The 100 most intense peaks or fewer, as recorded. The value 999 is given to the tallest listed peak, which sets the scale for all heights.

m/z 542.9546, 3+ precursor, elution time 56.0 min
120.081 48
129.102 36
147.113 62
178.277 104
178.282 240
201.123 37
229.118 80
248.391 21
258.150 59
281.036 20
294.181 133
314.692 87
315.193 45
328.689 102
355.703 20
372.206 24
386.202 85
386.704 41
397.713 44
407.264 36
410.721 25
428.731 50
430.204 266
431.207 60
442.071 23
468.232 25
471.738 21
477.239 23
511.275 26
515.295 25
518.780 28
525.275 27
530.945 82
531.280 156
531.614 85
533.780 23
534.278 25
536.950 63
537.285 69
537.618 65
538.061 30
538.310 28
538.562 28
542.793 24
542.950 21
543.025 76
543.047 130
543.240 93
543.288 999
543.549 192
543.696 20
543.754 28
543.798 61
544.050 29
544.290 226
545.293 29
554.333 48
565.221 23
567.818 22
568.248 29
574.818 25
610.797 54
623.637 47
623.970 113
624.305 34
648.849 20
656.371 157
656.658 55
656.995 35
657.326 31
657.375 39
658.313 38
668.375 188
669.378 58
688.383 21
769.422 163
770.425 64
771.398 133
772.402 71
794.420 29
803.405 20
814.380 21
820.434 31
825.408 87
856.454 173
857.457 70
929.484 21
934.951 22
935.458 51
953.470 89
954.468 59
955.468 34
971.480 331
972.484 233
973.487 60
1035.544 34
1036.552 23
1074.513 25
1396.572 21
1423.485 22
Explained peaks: 147.113 = y1 +K, 294.181 = y2 +F, 407.264 = y3 +L, 554.333 = y4 +F, 668.375 = y5 +N, 769.422 = y6 +T, 856.454 = y7 +S, 428.731 = y7++, 971.480 = y8 +D, 430.204 = b4, 656.371 = b6 +IL, 328.689 = b6++, 771.398 = b7 +D, 386.202 = b7++, 610.797 = b11++, 129.102 = y1-H2O, 953.470 = y8-H2O, 477.239 = y8-H2O++, 533.780 = y9-H2O++, 534.278 = y9-NH3++, 525.275 = b5-H2O, 536.950 = prec-H2O+++, 542.950 = prec+++, 201.123 = int DI-CO, 229.118 = int DI, 120.081 = immonium F, 386.704 = b7++ 13C, 431.207 = b4 13C, 537.285 = prec-H2O+++ 13C, 537.618 = prec-H2O+++ 13C2, 669.378 = y5 13C, 770.425 = y6 13C, 772.402 = b7 13C, 857.457 = y7 13C, 954.468 = y8-H2O 13C, 955.468 = y8-H2O 13C2, 972.484 = y8 13C, 973.487 = y8 13C2
Likeliest peptide: SRADILDSTNFLFK
Confidence: firm, 99%
Mass error: +0.4 ppm | Share of listed intensity explained: 45% | Bonds covered: 9 of 13 | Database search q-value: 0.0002 | Protein match: ATP-dependent helicase/nuclease subunit A (addA, P23478) | Precursor neutral mass: 1625.842 Da | Order taken from the database: S1-D4

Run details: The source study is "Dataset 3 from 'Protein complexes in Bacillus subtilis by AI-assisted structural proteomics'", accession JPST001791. Biological source: Bacillus subtilis subsp. subtilis str. 168. Sample conditions: strain: 168; material: cells, soluble proteome; treatment: in-cell crosslinking with DSSO; extract: crosslinked peptides enriched by cation exchange and size exclusion chromatography. The enzyme used for digestion was trypsin. The instrument in this experiment was Orbitrap Fusion Lumos.